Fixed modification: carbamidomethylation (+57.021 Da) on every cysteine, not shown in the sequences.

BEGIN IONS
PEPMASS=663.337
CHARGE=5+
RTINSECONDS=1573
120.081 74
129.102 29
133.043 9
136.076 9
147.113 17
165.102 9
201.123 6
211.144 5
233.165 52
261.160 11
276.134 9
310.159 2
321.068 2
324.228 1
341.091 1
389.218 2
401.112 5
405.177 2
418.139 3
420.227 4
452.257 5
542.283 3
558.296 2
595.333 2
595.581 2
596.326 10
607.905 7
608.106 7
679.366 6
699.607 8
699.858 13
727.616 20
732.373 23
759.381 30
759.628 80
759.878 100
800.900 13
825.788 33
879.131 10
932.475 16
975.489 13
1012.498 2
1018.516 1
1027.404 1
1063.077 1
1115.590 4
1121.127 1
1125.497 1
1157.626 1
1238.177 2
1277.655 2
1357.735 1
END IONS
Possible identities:
#1 LFQECCPHSTDRVVLIGGKPDRVVECIK (prob. 0.90)
Modifications: only the fixed ones | Monoisotopic mass: 3311.6577 Da | Matched intensity: 44% | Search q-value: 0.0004 | From protein: Heterogeneous nuclear ribonucleoprotein K (HNRNPK, P61978) | Position in protein: 180-207 | Species: Homo sapiens | Observed mass: 3311.649 Da | Residues the ladder does not order: L1-F2, P7-H8, S9-I16, G17-K19, P20-D21, R22-E25, C26-I27
Labelled peaks: imm F = 120.081; a2 = 233.165; y22 3+ = 825.788; y1-H2O = 129.102; y1 = 147.113; y24 3+ = 932.475; y25 3+ = 975.489; b2 = 261.160; y23 3+ = 879.131; imm C(cam) = 133.043; y12 2+ = 679.366; y7 2+ = 452.257; y9 = 1115.590; y3 = 420.227; internal QEC = 418.139; y9 2+ = 558.296; internal FQE = 405.177; b3 = 389.218; y22 2+ = 1238.177; y20 2+ = 1121.127; y12 = 1357.735

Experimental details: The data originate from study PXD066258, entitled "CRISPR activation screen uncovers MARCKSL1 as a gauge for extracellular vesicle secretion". The sample derives from Homo sapiens. The enzyme used for digestion was trypsin. Frag. method: HCD.